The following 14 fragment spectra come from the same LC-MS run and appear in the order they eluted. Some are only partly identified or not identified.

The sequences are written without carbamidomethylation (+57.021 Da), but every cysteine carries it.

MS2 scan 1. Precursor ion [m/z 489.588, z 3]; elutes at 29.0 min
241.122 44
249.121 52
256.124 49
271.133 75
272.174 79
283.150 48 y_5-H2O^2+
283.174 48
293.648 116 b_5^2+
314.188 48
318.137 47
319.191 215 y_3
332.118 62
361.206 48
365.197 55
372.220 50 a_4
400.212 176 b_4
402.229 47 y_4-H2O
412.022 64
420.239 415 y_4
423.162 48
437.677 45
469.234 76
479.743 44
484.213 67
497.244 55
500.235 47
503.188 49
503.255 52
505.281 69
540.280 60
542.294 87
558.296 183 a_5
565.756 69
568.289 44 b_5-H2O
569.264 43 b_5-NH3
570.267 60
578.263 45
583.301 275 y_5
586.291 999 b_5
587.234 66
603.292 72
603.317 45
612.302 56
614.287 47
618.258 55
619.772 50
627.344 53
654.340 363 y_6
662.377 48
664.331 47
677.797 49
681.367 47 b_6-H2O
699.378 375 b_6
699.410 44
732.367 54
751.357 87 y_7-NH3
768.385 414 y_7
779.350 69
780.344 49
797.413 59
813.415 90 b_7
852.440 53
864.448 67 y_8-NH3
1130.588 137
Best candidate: KAAEWLNAYTTAK 99%
Measured neutral mass: 1465.742 Da; Order taken from the database: K1-E4, T11-K13

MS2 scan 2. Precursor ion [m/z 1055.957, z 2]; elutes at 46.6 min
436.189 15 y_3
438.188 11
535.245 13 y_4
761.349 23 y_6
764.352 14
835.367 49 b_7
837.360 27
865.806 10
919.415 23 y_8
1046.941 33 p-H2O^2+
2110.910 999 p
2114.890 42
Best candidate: VPTYDMQPEMSAPEVCEK 90%
Measured neutral mass: 2109.899 Da; Order taken from the database: V1-Q7, P8-M10, S11-A12, P13-E14, C16-K18

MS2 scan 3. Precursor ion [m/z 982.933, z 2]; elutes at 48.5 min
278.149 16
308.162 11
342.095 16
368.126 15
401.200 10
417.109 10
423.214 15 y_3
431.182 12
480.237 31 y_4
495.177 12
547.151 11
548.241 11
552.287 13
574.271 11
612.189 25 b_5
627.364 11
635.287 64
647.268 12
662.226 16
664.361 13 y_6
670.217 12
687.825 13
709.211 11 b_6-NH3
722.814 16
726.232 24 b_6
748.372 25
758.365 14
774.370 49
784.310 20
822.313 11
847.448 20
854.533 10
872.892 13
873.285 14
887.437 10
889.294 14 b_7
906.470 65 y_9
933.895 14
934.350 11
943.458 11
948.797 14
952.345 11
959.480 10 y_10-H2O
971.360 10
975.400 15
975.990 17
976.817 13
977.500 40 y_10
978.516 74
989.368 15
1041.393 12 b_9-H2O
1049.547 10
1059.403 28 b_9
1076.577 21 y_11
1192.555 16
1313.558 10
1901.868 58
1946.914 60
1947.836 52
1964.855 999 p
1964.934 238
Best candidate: YDM[+15.9949]EGNYVAGANIAGFEK 90%
Measured neutral mass: 1963.851 Da; Order taken from the database: Y1-G5, G10-N12, I13-A14, F16-K18

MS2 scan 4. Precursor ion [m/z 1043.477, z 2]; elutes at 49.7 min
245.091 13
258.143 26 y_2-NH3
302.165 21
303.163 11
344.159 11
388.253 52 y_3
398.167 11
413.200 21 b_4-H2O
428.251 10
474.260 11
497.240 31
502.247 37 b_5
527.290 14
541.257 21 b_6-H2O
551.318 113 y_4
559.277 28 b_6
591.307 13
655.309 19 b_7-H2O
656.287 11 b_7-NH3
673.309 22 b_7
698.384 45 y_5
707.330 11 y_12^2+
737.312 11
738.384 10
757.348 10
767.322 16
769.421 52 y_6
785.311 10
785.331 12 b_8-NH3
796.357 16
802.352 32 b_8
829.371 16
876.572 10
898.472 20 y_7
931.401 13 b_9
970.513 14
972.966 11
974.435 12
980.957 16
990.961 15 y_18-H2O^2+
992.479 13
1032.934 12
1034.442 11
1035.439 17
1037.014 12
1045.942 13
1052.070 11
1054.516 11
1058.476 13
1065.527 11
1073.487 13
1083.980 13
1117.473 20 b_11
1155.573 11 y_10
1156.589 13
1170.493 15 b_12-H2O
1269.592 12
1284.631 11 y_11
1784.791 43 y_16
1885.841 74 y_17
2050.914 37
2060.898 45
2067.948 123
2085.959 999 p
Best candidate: SLTEAGNEEADAEAFYIQK 99%
Measured neutral mass: 2084.939 Da; Order taken from the database: S1-L2, E4-A5, A10-D11, I17-K19

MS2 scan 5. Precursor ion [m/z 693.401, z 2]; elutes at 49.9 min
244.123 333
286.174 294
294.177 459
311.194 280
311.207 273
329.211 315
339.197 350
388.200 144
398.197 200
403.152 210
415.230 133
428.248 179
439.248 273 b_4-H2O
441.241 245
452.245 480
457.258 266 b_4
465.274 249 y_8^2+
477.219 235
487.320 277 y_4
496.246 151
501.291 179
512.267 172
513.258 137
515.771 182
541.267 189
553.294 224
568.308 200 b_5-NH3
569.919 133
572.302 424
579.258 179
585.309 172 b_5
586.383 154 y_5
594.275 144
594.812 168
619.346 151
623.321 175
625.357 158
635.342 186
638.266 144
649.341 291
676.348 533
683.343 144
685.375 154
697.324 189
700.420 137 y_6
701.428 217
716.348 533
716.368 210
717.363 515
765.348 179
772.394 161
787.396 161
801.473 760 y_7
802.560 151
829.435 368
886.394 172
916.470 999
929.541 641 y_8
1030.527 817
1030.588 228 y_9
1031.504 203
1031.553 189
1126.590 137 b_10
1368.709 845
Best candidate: LELTQTNVNILK 99%
Measured neutral mass: 1384.787 Da; Order taken from the database: L1-L3, N9-I10, L11-K12

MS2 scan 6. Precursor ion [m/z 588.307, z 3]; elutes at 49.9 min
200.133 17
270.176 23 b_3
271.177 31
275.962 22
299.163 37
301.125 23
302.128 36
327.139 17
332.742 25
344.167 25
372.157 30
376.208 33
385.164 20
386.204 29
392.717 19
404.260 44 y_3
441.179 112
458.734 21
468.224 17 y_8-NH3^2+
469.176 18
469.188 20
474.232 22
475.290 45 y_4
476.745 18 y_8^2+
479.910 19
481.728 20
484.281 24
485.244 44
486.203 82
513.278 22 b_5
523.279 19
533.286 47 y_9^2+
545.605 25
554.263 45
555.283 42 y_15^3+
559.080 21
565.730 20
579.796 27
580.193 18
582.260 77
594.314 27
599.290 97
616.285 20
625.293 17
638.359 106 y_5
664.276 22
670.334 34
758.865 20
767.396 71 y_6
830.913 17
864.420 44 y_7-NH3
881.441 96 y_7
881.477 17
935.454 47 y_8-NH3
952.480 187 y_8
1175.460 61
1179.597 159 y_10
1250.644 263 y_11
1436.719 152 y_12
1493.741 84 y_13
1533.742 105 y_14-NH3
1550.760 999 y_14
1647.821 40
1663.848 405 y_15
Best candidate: VLGGWANIANEYATKR 99%
Measured neutral mass: 1761.899 Da; Order taken from the database: T14-R16

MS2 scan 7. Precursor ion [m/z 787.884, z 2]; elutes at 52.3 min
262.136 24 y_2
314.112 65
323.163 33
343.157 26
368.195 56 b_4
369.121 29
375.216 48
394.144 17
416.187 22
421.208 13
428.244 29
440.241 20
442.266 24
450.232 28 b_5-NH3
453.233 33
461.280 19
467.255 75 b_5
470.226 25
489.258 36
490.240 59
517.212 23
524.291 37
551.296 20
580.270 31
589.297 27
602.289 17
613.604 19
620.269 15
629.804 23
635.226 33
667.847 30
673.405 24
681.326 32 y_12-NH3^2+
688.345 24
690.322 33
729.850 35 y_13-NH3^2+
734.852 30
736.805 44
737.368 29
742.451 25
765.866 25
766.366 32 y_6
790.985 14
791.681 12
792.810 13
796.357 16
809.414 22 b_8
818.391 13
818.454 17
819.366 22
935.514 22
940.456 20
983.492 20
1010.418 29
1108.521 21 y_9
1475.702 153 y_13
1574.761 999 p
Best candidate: VPGNVVENFEDIDK 90%
Measured neutral mass: 1573.753 Da; Order taken from the database: P2-N4, V6-N8, F9-I12, D13-K14

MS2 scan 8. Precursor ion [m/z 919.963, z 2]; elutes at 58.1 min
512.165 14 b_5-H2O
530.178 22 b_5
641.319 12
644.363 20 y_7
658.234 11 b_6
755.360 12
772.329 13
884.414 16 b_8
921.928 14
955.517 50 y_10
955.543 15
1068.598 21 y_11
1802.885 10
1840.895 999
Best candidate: ENNGDQILPDVAAAVNAK 90%
Measured neutral mass: 1837.911 Da; Order taken from the database: E1-D5, P9-V11, A12-K18

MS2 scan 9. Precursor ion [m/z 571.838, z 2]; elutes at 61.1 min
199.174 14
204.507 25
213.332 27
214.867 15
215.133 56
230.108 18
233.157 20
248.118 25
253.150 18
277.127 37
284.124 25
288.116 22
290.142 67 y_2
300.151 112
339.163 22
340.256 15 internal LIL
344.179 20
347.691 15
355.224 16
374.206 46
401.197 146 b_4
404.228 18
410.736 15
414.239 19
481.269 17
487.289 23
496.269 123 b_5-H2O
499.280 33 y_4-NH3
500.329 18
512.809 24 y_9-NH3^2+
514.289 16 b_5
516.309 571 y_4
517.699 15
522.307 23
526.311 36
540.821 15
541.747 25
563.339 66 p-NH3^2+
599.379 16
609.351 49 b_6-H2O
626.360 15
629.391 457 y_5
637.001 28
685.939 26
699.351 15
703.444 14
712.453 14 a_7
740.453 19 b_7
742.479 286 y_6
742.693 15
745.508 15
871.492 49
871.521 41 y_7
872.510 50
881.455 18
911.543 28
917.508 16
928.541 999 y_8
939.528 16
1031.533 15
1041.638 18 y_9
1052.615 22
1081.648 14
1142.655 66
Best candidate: TLGELILIDR 99%
Measured neutral mass: 1141.661 Da; Order taken from the database: D9-R10

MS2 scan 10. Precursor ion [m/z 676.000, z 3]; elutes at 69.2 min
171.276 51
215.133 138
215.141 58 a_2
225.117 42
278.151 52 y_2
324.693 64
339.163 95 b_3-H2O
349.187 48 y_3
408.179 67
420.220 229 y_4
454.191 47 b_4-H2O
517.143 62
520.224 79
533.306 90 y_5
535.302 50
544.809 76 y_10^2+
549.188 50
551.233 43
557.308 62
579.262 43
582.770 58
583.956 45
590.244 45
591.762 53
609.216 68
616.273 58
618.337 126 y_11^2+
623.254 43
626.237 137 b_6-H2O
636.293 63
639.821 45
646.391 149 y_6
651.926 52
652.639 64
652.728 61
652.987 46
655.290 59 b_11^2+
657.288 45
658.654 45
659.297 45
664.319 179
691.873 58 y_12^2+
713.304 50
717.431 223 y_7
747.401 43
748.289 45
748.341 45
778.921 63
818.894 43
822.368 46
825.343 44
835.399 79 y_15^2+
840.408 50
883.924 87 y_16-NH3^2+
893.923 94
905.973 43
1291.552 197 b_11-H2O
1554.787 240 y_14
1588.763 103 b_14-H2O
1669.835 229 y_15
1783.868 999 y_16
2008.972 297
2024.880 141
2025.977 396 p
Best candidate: EINDGDFFKNEALLAAMK 99%
Measured neutral mass: 2024.978 Da; Order taken from the database: E1-I2, G5-D6, K9-E11, M17-K18

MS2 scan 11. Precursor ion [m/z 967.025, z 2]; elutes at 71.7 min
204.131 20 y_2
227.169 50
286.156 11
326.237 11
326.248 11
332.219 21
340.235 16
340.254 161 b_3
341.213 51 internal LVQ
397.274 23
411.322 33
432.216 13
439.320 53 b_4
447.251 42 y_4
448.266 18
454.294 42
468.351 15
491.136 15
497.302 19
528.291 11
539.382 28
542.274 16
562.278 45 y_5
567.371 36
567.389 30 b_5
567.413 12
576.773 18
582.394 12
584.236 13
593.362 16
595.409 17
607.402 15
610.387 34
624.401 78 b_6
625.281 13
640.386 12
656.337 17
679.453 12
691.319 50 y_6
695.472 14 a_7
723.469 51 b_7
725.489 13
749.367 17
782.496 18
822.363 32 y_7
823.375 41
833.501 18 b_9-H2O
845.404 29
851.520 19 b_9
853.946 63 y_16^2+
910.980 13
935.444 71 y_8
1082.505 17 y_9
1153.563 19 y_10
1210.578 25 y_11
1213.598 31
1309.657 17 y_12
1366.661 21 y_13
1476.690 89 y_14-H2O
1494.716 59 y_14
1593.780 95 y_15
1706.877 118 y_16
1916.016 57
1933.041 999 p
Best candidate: LILVQGVGAFIMEDDKGK 99%
Measured neutral mass: 1932.035 Da; Order taken from the database: D15-K16, G17-K18

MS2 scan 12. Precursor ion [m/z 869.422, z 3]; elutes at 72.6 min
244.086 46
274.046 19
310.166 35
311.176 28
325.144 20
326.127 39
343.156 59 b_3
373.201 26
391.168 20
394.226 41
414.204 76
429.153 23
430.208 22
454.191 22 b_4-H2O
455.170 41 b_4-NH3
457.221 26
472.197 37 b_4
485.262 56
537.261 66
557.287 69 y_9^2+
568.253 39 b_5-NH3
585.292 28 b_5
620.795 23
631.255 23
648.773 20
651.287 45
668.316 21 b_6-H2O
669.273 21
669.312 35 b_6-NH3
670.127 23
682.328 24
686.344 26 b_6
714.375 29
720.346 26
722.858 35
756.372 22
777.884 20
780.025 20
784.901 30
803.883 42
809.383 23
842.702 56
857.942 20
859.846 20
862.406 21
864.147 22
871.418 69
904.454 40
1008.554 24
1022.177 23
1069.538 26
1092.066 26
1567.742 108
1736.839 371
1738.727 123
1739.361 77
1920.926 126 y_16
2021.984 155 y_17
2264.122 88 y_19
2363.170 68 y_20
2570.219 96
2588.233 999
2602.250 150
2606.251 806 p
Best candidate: QDVELTAEDLHELAEQFKAEYK 90%
Measured neutral mass: 2605.244 Da; Order taken from the database: Q1-D2, A7-L13, A14-K22

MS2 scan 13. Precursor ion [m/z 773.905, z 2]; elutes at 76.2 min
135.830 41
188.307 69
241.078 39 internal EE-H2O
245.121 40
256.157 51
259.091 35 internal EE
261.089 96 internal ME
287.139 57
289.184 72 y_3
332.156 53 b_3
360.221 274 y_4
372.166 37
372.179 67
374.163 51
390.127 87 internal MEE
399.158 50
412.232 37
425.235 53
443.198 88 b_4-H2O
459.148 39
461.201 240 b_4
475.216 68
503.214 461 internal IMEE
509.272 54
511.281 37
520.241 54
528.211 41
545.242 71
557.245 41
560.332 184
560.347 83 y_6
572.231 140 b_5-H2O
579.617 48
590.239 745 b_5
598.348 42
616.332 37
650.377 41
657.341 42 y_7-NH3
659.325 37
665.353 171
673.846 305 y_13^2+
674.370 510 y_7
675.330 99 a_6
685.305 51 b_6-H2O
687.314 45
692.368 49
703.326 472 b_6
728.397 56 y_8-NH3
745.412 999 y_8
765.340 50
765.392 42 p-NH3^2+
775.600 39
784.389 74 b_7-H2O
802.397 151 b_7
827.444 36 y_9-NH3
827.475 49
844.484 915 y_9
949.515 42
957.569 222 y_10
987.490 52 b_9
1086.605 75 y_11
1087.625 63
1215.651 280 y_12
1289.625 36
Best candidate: SIMEEIVANSLAAAK 99%
Measured neutral mass: 1545.795 Da; Order taken from the database: S1-I2, S10-L11, A13-K15

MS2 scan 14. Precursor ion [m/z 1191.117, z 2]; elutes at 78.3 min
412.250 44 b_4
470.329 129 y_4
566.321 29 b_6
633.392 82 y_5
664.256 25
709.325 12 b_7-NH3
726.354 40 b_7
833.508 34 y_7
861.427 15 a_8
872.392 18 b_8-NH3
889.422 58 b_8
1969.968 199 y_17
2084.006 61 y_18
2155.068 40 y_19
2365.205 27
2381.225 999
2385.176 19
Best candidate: LIANPGCYPTCSTLSIYPLIK 65%; alternatively LIANPGCYPTCSTLSIYPLLK 25%
I/L variants: identical fragment masses.
Measured neutral mass: 2380.219 Da

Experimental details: Digestion protease: trypsin.